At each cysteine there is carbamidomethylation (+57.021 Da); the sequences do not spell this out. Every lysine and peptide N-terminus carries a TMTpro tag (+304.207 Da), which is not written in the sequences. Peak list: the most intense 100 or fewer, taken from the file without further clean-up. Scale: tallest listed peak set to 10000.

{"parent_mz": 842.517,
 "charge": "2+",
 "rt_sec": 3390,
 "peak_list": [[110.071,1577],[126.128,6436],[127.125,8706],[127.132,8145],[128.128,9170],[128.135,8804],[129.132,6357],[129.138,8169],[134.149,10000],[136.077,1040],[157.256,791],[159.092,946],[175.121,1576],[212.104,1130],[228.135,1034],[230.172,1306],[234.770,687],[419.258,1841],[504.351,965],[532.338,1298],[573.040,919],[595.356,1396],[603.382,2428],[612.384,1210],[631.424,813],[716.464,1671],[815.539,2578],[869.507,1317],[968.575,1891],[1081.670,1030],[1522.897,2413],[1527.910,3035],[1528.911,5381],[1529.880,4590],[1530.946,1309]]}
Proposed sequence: NLAIVWAPNLLR - 98%
PTMs: only the fixed ones
Molecular formula: C73[13C]7H131N19[15N]2O18
Intensity explained: 79%
Bonds covered: 7 of 11
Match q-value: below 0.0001
Order not fixed by the main ion series: W6-A7, P8-L11
Ions assigned:
| m/z | ion |
|---|---|
| 126.128 | reporter |
| 127.125 | reporter |
| 127.132 | reporter |
| 128.128 | reporter |
| 128.135 | reporter |
| 129.132 | reporter |
| 129.138 | reporter |
| 134.149 | reporter |
| 159.092 | imm(W) |
| 175.121 | y1+ |
| 212.104 | internal PN |
| 228.135 | internal NL |
| 419.258 | b1+ |
| 504.351 | a2+ |
| 532.338 | b2+ |
| 595.356 | y5-NH3+ |
| 603.382 | b3+ |
| 612.384 | y5+ |
| 716.464 | b4+ |
| 815.539 | b5+ |
| 869.507 | y7+ |
| 968.575 | y8+ |
| 1081.670 | y9+ |

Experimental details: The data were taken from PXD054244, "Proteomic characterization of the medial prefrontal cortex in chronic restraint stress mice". This sample is of Mus musculus origin. Recorded for this sample: material: medial prefrontal cortex. The sample was digested using trypsin. Data were collected on Orbitrap Fusion Lumos.